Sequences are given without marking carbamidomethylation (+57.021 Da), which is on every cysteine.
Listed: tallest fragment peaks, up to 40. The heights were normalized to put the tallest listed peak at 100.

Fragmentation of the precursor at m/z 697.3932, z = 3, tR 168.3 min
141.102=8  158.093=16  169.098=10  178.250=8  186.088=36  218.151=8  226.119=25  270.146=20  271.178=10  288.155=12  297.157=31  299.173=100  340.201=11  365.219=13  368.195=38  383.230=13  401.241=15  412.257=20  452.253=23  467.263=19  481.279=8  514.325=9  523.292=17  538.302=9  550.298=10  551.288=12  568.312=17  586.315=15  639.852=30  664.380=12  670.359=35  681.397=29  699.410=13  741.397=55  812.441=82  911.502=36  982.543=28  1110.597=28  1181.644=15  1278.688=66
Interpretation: NAIISSLIPAGAAVAAFASFAK
ID confidence: high, 99%
Other contenders: none in contention
PTMs: none | Calculated mass: 2089.1572 Da | Explained intensity: 91% | Backbone bonds with an ion: 17 of 21 | Source protein: TspO/MBR family protein (tspo-1, C7FZU5) | Residues: 52-73 | Taxon: Caenorhabditis elegans | Precursor neutral mass: 2089.158 Da
Assigned peaks: 218.151 [y(2)+ +AK], 365.219 [y(3)+ +F], 452.253 [y(4)+ +S], 523.292 [y(5)+ +A], 670.359 [y(6)+ +F], 741.397 [y(7)+ +A], 812.441 [y(8)+ +A], 911.502 [y(9)+ +V], 982.543 [y(10)+ +A], 1110.597 [y(12)+ +GA], 1181.644 [y(13)+ +A], 1278.688 [y(14)+ +P], 639.852 [y(14)++], 186.088 [b(2)+ +NA], 299.173 [b(3)+ +I], 412.257 [b(4)+ +I], 586.315 [b(6)+ +SS], 699.410 [b(7)+ +L], 481.279 [b(5)-H2O+], 568.312 [b(6)-H2O+], 681.397 [b(7)-H2O+], 158.093 [a(2)+], 271.178 [a(3)+], 141.102 [internal PA-CO], 169.098 [internal PA], 226.119 [internal PAG], 270.146 [internal ISS-H2O], 288.155 [internal ISS], 297.157 [internal PAGA], 368.195 [internal PAGAA], 401.241 [internal IISS], 467.263 [internal PAGAAV]

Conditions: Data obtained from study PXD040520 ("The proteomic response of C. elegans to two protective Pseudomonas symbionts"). Source organism: Caenorhabditis elegans. Recorded for this sample: material: whole body; genotype: wild type; treatment: Escherichia coli OP50 (control); time: 12 h post L4 (young adult); medium: peptone-free medium plates. Protein digestion was performed with trypsin. Instrument: Orbitrap Fusion Lumos, HCD.